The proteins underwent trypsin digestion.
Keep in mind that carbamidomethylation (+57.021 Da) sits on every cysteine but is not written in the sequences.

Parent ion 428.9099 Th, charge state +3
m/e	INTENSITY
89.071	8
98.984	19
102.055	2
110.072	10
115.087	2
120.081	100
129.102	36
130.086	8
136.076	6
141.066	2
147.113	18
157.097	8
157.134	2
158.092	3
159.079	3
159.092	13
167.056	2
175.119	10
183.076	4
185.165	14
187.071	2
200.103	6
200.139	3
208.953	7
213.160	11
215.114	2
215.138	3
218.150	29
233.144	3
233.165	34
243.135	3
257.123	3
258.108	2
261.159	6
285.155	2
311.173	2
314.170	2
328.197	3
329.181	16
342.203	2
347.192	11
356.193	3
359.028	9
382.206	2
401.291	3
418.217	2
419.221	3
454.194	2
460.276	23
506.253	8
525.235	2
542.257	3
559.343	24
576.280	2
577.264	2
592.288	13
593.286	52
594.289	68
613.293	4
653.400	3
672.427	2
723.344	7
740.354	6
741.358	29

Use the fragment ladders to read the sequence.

A neutral mass of 1283.708 Da follows from the precursor at m/z 428.9099 with charge 3+.

y series | from C-terminus | start H2O + H+ (19.018):
y1 147.113: +128.095 = K
y2 218.150: +71.037 = A
y3 347.192: +129.042 = E
y4 460.276: +113.084 = L/I
y5 559.343: +99.067 = V
y6 672.427: +113.084 = L/I
Gap from the last y ion to MH+: 612.29 = an open gap

b series from the N-terminal end, starting value H+ (1.007):
b2 200.103: +199.096 = a gap that fits A + Q (order open)
b3 257.123: +57.020 = G
b4 356.193: +99.070 = V
b? 542.257: +186.064 = a gap that fits W, or A + D, or E + G (order open)
b? 613.293: +71.036 = A

Putting the steps together: (199.096 Da)GV(186.064 Da)ALVLEAK. This is not a full sequence. L is written for L/I.

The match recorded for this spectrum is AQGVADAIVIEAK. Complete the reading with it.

199.096: AQ, 199.096 by calculation
186.064: AD, 186.064 by calculation
Calculated mass 1283.709 Da; observed 1283.708 Da.

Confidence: 99%
Peak annotations:
147.113: y1
218.150: y2
347.192: y3
460.276: y4
559.343: y5
672.427: y6
200.103: b2
257.123: b3
356.193: b4
542.257: b6
613.293: b7
129.102: y1-H2O
130.086: y1-NH3
200.139: y2-H2O
329.181: y3-H2O
183.076: b2-NH3
525.235: b6-NH3
328.197: a4
258.108: internal-ADA
285.155: internal-QGV
314.170: internal-IEA
342.203: internal-VIE
102.055: imm E